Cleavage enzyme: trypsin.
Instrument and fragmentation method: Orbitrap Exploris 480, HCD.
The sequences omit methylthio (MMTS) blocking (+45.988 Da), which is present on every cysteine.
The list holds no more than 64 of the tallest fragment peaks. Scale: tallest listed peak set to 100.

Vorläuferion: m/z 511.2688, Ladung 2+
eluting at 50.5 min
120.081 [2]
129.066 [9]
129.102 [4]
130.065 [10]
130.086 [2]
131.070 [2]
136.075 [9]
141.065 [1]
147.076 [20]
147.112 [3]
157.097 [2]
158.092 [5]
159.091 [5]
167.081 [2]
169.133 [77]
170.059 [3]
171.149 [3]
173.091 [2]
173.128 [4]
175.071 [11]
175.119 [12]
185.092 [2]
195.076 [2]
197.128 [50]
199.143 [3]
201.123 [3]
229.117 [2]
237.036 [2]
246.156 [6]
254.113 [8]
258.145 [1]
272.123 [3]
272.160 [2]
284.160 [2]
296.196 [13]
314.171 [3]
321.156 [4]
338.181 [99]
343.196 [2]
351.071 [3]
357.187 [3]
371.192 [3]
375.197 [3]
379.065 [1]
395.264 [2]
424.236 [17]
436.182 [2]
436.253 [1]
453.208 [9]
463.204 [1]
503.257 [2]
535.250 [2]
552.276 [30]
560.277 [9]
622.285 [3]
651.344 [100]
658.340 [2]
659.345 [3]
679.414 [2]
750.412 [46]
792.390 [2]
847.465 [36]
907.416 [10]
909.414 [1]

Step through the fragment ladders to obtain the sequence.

The precursor, m/z 511.2688 with charge state 2+, has neutral mass 1020.523 Da.

y ions, from the C-terminus, starting at water plus a proton (19.018):
y1 175.119: +156.101 = R
y2 338.181: +163.062 = Y
y3 453.208: +115.027 = D
y4 552.276: +99.068 = V
y5 651.344: +99.068 = V
y6 750.412: +99.068 = V
y7 847.465: +97.053 = P
MH+ - last y ion: 174.07 = a mass that would fit S + S

Reading the b ions from the N-terminus, with a proton (1.007) as the start:
b2 175.071: +174.064 = a mass that would fit S + S
b3 272.123: +97.052 = P
b4 371.192: +99.069 = V

Reading, N- to C-terminus: [gap 174.064]PVVVDYR (unresolved stretches are given as masses).

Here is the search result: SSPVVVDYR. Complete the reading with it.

174.064 Da is SS, whose residues add up to 174.064.
Whole peptide: calculated 1020.524 Da, measured 1020.523.

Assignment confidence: 0.99
Assigned peaks:
m/z 175.119: y1
m/z 338.181: y2
m/z 453.208: y3
m/z 552.276: y4
m/z 651.344: y5
m/z 750.412: y6
m/z 847.465: y7
m/z 424.236: y7^2
m/z 175.071: b2
m/z 272.123: b3
m/z 371.192: b4
m/z 158.092: y1-NH3
m/z 321.156: y2-NH3
m/z 436.182: y3-NH3
m/z 535.250: y4-NH3
m/z 254.113: b3-H2O
m/z 147.076: a2
m/z 343.196: a4
m/z 157.097: int. SP-CO
m/z 167.081: int. SP-H2O
m/z 169.133: int. PV-CO
m/z 171.149: int. VV-CO
m/z 185.092: int. SP
m/z 197.128: int. PV
m/z 199.143: int. VV
m/z 284.160: int. SPV
m/z 296.196: int. PVV
m/z 314.171: int. VVD
m/z 395.264: int. PVVV
m/z 136.075: imm Y